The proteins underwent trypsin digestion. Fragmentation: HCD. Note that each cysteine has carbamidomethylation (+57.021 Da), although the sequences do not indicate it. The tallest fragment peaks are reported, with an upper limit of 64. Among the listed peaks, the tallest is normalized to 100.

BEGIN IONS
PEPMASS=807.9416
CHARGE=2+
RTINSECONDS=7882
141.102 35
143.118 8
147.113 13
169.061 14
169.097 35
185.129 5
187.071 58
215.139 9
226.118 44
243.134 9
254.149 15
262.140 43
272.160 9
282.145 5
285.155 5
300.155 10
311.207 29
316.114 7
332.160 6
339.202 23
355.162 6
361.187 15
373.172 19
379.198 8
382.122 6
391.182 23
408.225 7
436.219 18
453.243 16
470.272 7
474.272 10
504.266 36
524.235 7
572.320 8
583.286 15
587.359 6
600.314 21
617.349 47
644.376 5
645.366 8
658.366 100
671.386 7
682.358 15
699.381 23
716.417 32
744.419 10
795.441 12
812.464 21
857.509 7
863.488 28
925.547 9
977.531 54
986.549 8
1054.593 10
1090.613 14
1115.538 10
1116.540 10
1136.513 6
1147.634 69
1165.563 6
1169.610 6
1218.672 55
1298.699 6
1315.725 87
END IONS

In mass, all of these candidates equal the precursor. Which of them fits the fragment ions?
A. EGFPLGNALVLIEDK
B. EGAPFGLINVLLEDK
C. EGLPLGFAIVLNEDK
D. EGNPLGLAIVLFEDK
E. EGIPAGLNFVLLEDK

Choice E, EGIPAGLNFVLLEDK.

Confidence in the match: 99%
Peak labels:
- int. PA-CO, 141.102
- y1, 147.113
- b2-H2O, 169.061
- int. PA, 169.097
- b2, 187.071
- int. LE-CO, 215.139
- int. PAG, 226.118
- int. LE, 243.134
- y2, 262.140
- a3, 272.160
- b3-H2O, 282.145
- int. GLN, 285.155
- b3, 300.155
- int. GIPA, 339.202
- int. NFV, 361.187
- y3-H2O, 373.172
- b4-H2O, 379.198
- y3, 391.182
- int. PAGLN, 453.243
- int. LNFV, 474.272
- y4, 504.266
- int. PAGLNF, 600.314
- y5, 617.349
- y12²⁺, 658.366
- y6, 716.417
- y7, 863.488
- y8, 977.531
- y9, 1090.613
- y10, 1147.634
- y11, 1218.672
- y12-NH3, 1298.699
- y12, 1315.725